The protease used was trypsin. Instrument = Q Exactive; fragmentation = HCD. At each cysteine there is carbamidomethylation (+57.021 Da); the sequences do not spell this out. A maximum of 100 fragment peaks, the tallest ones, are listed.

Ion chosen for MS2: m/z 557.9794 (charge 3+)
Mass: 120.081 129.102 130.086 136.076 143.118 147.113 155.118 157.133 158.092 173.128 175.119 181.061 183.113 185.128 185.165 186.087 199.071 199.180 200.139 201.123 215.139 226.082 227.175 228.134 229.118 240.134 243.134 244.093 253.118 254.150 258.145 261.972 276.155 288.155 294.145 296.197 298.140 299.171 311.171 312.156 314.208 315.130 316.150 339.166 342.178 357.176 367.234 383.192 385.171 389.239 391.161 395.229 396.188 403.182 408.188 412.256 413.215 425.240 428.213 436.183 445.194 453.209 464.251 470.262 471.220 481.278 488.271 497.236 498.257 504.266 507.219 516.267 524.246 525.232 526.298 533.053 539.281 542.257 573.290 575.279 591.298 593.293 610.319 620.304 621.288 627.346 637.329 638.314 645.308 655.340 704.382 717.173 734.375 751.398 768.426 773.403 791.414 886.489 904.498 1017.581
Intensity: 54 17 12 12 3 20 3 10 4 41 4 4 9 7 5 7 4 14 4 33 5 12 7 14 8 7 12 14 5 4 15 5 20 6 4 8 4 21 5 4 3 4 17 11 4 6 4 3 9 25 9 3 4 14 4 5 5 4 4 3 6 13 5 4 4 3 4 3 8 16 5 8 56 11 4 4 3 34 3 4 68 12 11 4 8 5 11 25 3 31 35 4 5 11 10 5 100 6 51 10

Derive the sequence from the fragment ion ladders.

Neutral precursor mass: 1670.916 Da, from m/z 557.9794 at charge 3+.

Series: y; read from: C-terminus; start: water plus a proton (19.018):
y1 147.113: +128.095 = K
y2 276.155: +129.042 = E
y3 389.239: +113.084 = L/I
y4 504.266: +115.027 = D
y5 591.298: +87.032 = S
y6 704.382: +113.084 = L/I
y7 791.414: +87.032 = S
y8 904.498: +113.084 = L/I
y9 1017.581: +113.083 = L/I
The gap from the last y ion to the whole peptide (MH+) is 654.34, which corresponds to a gap, left open

The b series goes from the N-terminus, and its starting value is a proton (1.007):
b2 244.093: +243.086 = possibly D + Q, or E + N, or G + W
b3 357.176: +113.083 = L/I
b4 471.220: +114.044 = N
b5 542.257: +71.037 = A
b6 655.340: +113.083 = L/I
b7 768.426: +113.086 = L/I

From these steps alone: [gap 243.086]LNALLLSLSDLEK. Any L could be I.

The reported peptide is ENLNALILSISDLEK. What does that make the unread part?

EN weighs 243.086, for the gap of 243.086.
Calculated mass 1670.909 Da; observed 1670.916 Da.

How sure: high, 99%
Assignments: 129.102 -> y1-H2O | 130.086 -> y1-NH3 | 147.113 -> y1 | 157.133 -> int. AL-CO | 158.092 -> int. NA-CO | 173.128 -> int. LS-CO | 183.113 -> int. LS-H2O | 185.128 -> int. AL | 186.087 -> int. NA | 199.180 -> int. LI-CO | 200.139 -> int. NL-CO | 201.123 -> int. LS | 215.139 -> int. LE-CO | 226.082 -> b2-H2O | 227.175 -> int. LI | 228.134 -> int. NL | 229.118 -> int. DL | 243.134 -> int. LE | 244.093 -> b2 | 258.145 -> y2-H2O | 276.155 -> y2 | 288.155 -> int. SIS | 296.197 -> int. ILS-H2O | 298.140 -> int. ISD-H2O | 299.171 -> int. LNA | 314.208 -> int. ILS | 316.150 -> int. ISD | 339.166 -> b3-H2O | 342.178 -> int. NLN | 357.176 -> b3 | 389.239 -> y3 | 403.182 -> int. SISD | 412.256 -> int. LNAL | 413.215 -> int. NLNA | 445.194 -> int. SDLE | 453.209 -> b4-H2O | 471.220 -> b4 | 504.266 -> y4 | 524.246 -> b5-H2O | 525.232 -> b5-NH3 | 542.257 -> b5 | 573.290 -> y5-H2O | 591.298 -> y5 | 627.346 -> a6 | 637.329 -> b6-H2O | 638.314 -> b6-NH3 | 655.340 -> b6 | 704.382 -> y6 | 751.398 -> b7-NH3 | 768.426 -> b7 | 773.403 -> y7-H2O | 791.414 -> y7 | 886.489 -> y8-H2O | 904.498 -> y8 | 1017.581 -> y9